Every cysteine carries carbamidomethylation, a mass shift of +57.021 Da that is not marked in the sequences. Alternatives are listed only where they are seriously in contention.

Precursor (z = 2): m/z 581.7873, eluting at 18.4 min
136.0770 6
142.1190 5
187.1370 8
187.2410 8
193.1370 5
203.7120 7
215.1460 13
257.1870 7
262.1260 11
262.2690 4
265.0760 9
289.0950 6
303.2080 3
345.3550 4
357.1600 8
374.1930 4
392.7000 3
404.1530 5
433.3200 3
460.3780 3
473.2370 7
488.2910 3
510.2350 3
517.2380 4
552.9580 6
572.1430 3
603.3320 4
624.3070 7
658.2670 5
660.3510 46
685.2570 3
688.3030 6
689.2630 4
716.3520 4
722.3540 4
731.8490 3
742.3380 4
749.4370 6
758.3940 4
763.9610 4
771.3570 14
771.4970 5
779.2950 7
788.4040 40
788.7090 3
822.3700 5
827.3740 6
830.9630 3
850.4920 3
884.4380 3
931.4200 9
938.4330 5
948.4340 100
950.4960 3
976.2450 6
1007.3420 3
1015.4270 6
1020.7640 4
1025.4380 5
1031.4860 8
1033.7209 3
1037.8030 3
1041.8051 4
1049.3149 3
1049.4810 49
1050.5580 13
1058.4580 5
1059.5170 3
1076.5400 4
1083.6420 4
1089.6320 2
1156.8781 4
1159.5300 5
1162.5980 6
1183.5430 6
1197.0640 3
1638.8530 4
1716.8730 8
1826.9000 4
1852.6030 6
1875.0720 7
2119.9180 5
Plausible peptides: {"ITCQGDLLDK": 0.99}
Mods: only the fixed ones
Chemical formula: C48H83N13O18S
Precursor mass error: -8.5 ppm
Explained intensity: 41%
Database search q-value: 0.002
Ion assignments: 289.10 -> CQ internal, 357.16 -> b3-H2O, 603.33 -> y5, 660.35 -> y6, 788.40 -> y7, 931.42 -> y8-NH3, 948.43 -> y8, 1049.48 -> y9

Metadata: Protein digestion was performed with trypsin. MS/MS acquired on TripleTOF 6600.